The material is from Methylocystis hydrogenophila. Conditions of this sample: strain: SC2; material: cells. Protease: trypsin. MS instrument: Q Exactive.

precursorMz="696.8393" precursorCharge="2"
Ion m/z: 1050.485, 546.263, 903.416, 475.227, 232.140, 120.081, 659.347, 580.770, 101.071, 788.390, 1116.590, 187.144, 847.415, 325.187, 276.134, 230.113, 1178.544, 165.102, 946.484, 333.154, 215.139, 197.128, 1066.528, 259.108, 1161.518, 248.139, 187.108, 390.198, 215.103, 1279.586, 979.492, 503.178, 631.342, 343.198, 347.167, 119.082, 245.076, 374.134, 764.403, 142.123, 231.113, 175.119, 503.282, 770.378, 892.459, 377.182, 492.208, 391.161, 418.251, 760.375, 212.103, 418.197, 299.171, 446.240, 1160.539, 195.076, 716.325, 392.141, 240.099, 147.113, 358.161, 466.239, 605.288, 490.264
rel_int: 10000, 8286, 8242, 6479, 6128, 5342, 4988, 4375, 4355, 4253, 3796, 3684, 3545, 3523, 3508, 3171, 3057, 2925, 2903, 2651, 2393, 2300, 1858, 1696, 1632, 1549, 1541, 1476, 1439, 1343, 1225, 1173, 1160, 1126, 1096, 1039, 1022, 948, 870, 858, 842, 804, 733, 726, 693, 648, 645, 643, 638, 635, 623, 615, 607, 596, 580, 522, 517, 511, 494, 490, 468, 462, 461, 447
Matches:
- ITQFDELAGADGR	high, 99%
Modified residues: none; Chemical formula: C59H93N17O22; Monoisotopic mass: 1391.6681 Da; Matched intensity: 74%; Neutral mass: 1391.664 Da; Stretches of unproven order: G9-A10
Annotated peaks:
| m/z | ion |
|---|---|
| 1050.485 | y10 |
| 546.263 | y6 |
| 903.416 | y9 |
| 475.227 | y5 |
| 232.140 | y2 |
| 120.081 | imm F |
| 659.347 | y7 |
| 580.770 | y11-H2O++ |
| 101.071 | imm Q |
| 788.390 | y8 |
| 187.144 | a2 |
| 847.415 | b7 |
| 325.187 | b3-H2O |
| 276.134 | int QF |
| 230.113 | int TQ |
| 1178.544 | y11 |
| 215.139 | b2 |
| 197.128 | b2-H2O |
| 1161.518 | y11-NH3 |
| 248.139 | int QF-CO |
| 1279.586 | y12 |
| 343.198 | b3 |
| 347.167 | y3 |
| 245.076 | int DE |
| 175.119 | y1 |
| 770.378 | y8-H2O |
| 377.182 | int TQF |
| 492.208 | int TQFD |
| 391.161 | int QFD |
| 212.103 | int TQ-H2O |
| 1160.539 | y11-H2O |
| 716.325 | b6-H2O |
| 358.161 | int DEL |
| 605.288 | b5 |
| 490.264 | b4 |